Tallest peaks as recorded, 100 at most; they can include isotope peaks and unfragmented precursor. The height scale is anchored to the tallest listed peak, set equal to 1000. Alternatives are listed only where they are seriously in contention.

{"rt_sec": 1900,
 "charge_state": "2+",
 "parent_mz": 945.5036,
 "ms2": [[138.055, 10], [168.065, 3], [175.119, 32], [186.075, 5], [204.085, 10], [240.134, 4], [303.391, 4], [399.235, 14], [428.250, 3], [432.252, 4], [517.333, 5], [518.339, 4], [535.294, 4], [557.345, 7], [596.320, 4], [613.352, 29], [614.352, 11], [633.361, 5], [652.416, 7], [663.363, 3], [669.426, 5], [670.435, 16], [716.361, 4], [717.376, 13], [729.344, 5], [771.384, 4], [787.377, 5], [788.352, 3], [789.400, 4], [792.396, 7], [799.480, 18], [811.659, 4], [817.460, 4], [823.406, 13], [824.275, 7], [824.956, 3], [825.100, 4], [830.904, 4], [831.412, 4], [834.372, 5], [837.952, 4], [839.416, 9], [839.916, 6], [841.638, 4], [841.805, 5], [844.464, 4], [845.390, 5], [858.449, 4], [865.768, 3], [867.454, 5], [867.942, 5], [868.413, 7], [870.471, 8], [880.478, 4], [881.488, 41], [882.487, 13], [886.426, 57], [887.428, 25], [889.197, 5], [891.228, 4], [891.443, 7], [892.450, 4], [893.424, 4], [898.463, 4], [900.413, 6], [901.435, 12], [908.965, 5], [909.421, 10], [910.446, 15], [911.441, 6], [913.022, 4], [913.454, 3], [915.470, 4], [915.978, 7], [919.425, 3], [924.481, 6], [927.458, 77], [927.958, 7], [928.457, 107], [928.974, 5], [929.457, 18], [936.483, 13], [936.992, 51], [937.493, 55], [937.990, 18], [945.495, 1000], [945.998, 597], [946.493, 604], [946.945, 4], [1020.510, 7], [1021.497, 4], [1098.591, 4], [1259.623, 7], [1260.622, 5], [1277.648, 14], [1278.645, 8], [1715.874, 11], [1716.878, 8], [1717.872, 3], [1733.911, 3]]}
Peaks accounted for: 175.119 -> y_1, 613.352 -> y_5, 870.471 -> y_7, 1098.591 -> y_9, 839.416 -> y_14 2+, 535.294 -> b_5, 663.363 -> b_6, 792.396 -> b_7, 1020.510 -> b_9, 1277.648 -> b_11, 716.361 -> b_13 2+, 1715.874 -> b_15, 858.449 -> b_15 2+, 596.320 -> y_5-NH3, 830.904 -> y_14-NH3 2+, 1259.623 -> b_11-H2O, 771.384 -> b_14-H2O 2+, 936.483 -> precursor-H2O 2+, 936.992 -> precursor-NH3 2+, 945.495 -> precursor 2+, 614.352 -> y_5 13C, 831.412 -> y_14-NH3 2+ 13C, 839.916 -> y_14 2+ 13C, 937.493 -> precursor-NH3 2+ 13C, 937.990 -> precursor-NH3 2+ 13C2, 945.998 -> precursor 2+ 13C, 946.493 -> precursor 2+ 13C2, 1260.622 -> b_11-H2O 13C, 1278.645 -> b_11 13C, 1716.878 -> b_15 13C, 1717.872 -> b_15 13C2
Candidate peptides:
#1 VLHNAQEVEKEPGQRR (almost certain, 99%)
PTMs: none; Formula: C79H132N28O26; Precursor error: +3.1 ppm; Intensity explained: 78%; Protein match: DNA ligase 3 (LIG3, P49916); Organism: Homo sapiens; Order taken from the database: V1-L2, H3-A5, V8-E9, K10-E11, P12-G13, Q14-R15

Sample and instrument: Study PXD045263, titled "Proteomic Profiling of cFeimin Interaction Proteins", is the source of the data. Organism of origin: Homo sapiens. The study searches for proteins that bind cFeimin in human skeletal muscle cells. Flag-tagged cFeimin was overexpressed by adenoviral infection in HSkMC cells, pulled down with anti-Flag beads after 48 h of differentiation, and two SDS-PAGE gel regions were analysed by mass spectrometry. Conditions of this sample: strain: HSkMC; material: skeletal muscle cells; genotype: overexpression of Flag-tagged cFeimin; treatment: adenoviral infection; bait Flag-cFeimin; time: 48 h differentiation; extract: anti-Flag (DYKDDDK) agarose pull-down; fraction: gel region 75-150 kDa. Proteolytic enzyme: trypsin. Instrument: Orbitrap Fusion, HCD.